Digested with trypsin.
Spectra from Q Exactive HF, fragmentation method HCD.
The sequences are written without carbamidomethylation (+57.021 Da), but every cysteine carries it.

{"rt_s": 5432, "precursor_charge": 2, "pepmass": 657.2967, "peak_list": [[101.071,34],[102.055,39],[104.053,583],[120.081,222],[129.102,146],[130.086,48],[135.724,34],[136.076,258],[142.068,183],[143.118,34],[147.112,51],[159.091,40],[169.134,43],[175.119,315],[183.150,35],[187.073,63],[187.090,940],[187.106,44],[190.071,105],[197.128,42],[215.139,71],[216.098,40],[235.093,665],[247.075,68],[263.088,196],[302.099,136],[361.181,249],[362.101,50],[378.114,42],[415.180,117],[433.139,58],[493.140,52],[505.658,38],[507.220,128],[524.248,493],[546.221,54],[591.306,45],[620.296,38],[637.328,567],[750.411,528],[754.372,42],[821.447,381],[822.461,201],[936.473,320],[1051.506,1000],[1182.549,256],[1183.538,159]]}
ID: MMDDALLYGER
Probability: 0.99
Close rivals: none
PTMs: none | Intensity explained: 71% | Bond coverage: 9 of 10 | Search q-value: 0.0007 | Neutral mass: 1312.579 Da | Termini: one end was not made by the enzyme
Peak assignments:
  102.055 imm. E
  104.053 imm. M
  136.076 imm. Y
  175.119 y1
  187.073 int(DA)
  235.093 a2
  247.075 int(MD)
  263.088 b2
  302.099 int(DDA)
  361.181 y3
  362.101 int(MDD)
  378.114 b3
  415.180 int(DDAL)
  433.139 int(MDDA)
  493.140 b4
  507.220 y4-NH3
  524.248 y4
  620.296 y5-NH3
  637.328 y5
  750.411 y6
  821.447 y7
  936.473 y8
  1051.506 y9
  1182.549 y10